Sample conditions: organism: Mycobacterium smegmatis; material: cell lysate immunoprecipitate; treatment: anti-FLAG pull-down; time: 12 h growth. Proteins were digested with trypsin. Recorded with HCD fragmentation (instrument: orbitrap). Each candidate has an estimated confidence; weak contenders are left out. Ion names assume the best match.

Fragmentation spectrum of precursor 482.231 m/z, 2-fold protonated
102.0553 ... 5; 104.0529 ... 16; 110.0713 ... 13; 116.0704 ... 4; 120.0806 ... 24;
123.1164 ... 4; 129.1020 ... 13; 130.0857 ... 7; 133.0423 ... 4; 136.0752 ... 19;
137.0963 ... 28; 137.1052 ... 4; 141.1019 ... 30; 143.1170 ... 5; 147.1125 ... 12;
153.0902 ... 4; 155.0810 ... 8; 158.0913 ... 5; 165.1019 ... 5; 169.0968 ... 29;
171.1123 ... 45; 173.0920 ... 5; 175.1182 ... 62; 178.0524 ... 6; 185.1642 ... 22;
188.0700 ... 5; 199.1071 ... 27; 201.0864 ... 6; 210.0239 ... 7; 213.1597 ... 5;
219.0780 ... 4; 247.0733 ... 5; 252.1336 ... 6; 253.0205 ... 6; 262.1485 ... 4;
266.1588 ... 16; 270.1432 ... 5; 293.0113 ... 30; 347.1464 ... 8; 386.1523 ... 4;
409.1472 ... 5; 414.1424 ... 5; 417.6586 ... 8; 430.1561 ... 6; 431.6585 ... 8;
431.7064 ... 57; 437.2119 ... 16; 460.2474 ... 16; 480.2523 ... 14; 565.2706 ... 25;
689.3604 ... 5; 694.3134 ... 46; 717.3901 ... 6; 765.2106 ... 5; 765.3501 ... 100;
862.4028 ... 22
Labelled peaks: 102.0553 (E immonium); 120.0806 (F immonium); 141.1019 (PA-CO internal); 158.0913 (y1-NH3); 169.0968 (PA internal); 171.1123 (a2); 173.0920 (AE-CO internal); 175.1182 (y1); 199.1071 (b2); 201.0864 (AE internal); 252.1336 (b3-H2O); 270.1432 (b3); 431.7064 (y7++); 437.2119 (y3); 565.2706 (y4); 694.3134 (y5); 765.3501 (y6); 862.4028 (y7)
Sequence: TPAEQFDR
Estimated probability: 99%
Other possibilities: none
Formula: C41H62N12O15 | Bond coverage: 6 of 7 | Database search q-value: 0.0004 | Neutral mass: 962.447 Da | Termini: one end was not made by the enzyme